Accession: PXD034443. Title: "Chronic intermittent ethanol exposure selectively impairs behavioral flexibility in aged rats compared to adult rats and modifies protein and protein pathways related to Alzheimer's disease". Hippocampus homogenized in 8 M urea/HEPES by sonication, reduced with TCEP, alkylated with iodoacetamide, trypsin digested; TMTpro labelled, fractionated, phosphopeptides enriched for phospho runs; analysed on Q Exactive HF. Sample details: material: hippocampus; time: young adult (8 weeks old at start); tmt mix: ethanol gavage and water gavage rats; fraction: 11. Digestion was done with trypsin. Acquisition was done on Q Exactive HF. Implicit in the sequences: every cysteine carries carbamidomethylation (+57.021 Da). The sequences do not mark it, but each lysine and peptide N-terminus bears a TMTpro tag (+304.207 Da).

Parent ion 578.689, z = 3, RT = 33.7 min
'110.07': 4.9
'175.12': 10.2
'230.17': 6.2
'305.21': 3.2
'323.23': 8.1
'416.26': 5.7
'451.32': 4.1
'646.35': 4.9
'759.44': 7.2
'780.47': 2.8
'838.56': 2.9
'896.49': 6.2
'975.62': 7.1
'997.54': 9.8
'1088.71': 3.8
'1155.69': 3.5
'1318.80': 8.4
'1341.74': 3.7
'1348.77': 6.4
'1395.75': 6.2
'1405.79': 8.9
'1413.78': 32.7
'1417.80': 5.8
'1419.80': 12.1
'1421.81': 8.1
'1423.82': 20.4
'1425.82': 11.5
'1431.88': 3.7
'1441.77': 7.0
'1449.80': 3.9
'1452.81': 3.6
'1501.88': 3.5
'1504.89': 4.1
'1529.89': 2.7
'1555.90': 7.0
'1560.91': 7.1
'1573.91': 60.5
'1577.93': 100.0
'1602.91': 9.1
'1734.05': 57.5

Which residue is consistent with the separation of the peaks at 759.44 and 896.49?
The residue mass of histidine (H) is 137.06, which matches the gap of 137.05.

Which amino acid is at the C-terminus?
Arginine, written R.

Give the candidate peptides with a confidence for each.
KTHLTELQR
Assignment confidence: near certain, 99%

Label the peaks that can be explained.
precursor 1734.05 | y1 175.12 | y8 997.54 | b6 1318.80 | y6 759.44 | b3 975.62 | y7 896.49 | y3 416.26 | imm(H) 110.07 | y5 646.35 | b4 1088.71 | b7 1431.88 | intact tag 305.21 | b2 838.56 | b8^2+ 780.47

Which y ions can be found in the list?
y1, y3, y5, y6, y7 and y8.

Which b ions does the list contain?
b2, b3, b4, b6, b7 and b8.

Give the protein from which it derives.
2-oxoglutarate dehydrogenase complex component E1 (Ogdh, Q5XI78), residues 1000 to 1008.